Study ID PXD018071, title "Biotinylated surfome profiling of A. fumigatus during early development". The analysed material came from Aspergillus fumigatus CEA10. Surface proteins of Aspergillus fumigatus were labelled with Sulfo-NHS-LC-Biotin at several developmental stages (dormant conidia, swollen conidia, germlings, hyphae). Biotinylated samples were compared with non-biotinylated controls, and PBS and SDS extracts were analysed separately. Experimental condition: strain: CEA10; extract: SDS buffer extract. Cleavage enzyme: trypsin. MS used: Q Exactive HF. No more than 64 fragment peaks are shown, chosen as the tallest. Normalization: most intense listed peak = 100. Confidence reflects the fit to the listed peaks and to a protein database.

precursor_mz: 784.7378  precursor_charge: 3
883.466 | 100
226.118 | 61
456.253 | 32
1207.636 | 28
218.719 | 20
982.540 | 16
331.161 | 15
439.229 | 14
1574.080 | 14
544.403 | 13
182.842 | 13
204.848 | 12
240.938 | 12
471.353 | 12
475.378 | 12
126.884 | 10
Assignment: AAAGFGVSGAEVQPQVPTTQPPSR
Estimated confidence: 60%
Runners-up: anything else, probability 40%
Measured neutral mass: 2351.192 Da
Assignments:
int(QP): 226.118
int(TTQ): 331.161
y4-NH3: 439.229
y4: 456.253
y8: 883.466
y9: 982.540
y11: 1207.636